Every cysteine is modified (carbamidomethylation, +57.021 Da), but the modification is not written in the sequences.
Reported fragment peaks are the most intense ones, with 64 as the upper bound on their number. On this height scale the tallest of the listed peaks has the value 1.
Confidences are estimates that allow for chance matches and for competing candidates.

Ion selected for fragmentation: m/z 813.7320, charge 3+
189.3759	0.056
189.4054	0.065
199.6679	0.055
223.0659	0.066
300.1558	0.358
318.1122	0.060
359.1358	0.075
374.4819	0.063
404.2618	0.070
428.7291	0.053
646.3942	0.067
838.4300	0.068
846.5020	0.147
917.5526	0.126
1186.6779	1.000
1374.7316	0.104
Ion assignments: y11 at 1186.6779 | b3 at 300.1558 | y7 at 846.5020 | y8 at 917.5526 | y13 at 1374.7316 | internal DWG at 359.1358 | y3 at 404.2618 | y15++ at 838.4300 | y5 at 646.3942 | internal GEM at 318.1122
Candidates: {"LGEMFWDWGMPTAASLIETRK": "90%"}
Modifications: none; Error: -0.9 ppm; Matched intensity: 85%; Bond coverage: 8 of 20; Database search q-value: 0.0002; From protein: Isopentenyl-diphosphate delta-isomerase (fni, A0A060HHI3); Taxon: Nitrososphaera viennensis; Measured neutral mass: 2438.174 Da

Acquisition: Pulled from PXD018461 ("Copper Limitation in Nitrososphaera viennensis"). The material is from Nitrososphaera viennensis EN76. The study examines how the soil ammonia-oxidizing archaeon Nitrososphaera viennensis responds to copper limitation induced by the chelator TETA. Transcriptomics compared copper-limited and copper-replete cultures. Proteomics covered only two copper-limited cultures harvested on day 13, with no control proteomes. Sample conditions: strain: EN76; material: cells; treatment: copper limitation (TETA chelator); time: 13 days; extract: TRIzol protein extract. The peptides result from digestion with trypsin. Instrument = Q Exactive Plus. Where isotope peaks gave a fragment's charge, it was converted to its singly charged m/z.